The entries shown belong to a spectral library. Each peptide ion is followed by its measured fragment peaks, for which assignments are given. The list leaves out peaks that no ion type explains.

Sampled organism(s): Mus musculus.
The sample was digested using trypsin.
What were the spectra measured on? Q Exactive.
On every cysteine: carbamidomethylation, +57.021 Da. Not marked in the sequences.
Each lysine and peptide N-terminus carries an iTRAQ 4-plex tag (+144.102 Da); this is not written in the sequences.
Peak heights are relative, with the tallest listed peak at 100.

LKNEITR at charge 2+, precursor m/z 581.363
145.108/33 (whole tag)
158.093/13 (y1-NH3)
175.119/100 (y1)
387.242/30 (b4(2+))
389.251/10 (y3)
572.853/8 (prec-NH3(2+))
629.375/12 (int(KNEI))
632.336/8 (y5)
644.434/8 (b3)
773.477/17 (b4)
904.539/15 (y6)
Probability correct: 0.98

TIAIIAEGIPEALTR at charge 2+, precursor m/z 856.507
145.108/11 (whole tag)
175.119/19 (y1)
218.162/22 (a1)
227.102/8 (int(PE))
246.157/33 (b1)
298.139/16 (int(PEA))
331.245/7 (a2)
359.241/26 (b2)
371.191/5 (int(IAEG))
402.282/10 (a3)
411.224/7 (int(IPEA))
430.278/100 (b3)
460.288/16 (y4)
515.368/7 (a4)
543.362/36 (b4)
656.448/6 (b5)
669.358/11 (y6-NH3)
686.383/16 (y6)
985.532/11 (y9)
1056.568/27 (y10)
1169.651/32 (y11)
1282.734/11 (y12)
1353.777/8 (y13)
Probability correct: 0.99